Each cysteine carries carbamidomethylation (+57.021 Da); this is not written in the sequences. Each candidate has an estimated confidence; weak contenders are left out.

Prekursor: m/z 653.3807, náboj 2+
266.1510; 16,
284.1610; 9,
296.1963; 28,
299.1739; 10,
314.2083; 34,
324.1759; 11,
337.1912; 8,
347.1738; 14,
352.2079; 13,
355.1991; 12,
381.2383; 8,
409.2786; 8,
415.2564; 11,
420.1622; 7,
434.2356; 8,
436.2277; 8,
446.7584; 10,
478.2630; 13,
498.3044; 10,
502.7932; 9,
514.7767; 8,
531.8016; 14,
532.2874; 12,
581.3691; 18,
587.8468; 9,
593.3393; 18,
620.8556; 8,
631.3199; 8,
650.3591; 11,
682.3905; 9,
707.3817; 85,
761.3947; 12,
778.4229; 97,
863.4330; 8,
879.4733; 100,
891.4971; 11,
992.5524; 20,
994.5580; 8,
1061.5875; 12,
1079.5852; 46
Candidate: LLSLTAGGAYLAR 0.99
Modified residues: none
Error: +1.2 ppm
Precursor neutral mass: 1304.747 Da
Order not shown by the fragments: A9-R13
Annotated peaks: 296.1963 b3-18; 314.2083 b3; 409.2786 b4-18; 415.2564 LSLT internal; 581.3691 b6-18; 593.3393 y5; 650.3591 y6; 707.3817 y7; 761.3947 y8-17; 778.4229 y8; 879.4733 y9; 992.5524 y10; 1061.5875 y11-18; 1079.5852 y11

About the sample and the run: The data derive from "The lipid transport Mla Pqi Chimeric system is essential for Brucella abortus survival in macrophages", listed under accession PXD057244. Biological source: Brucella abortus. Conditions of this sample: material: cell lysate; extract: Strep-tag affinity pull-down of MpcA (MagStrep XT beads). The proteins were cleaved with trypsin. The peptides were measured on timsTOF Pro.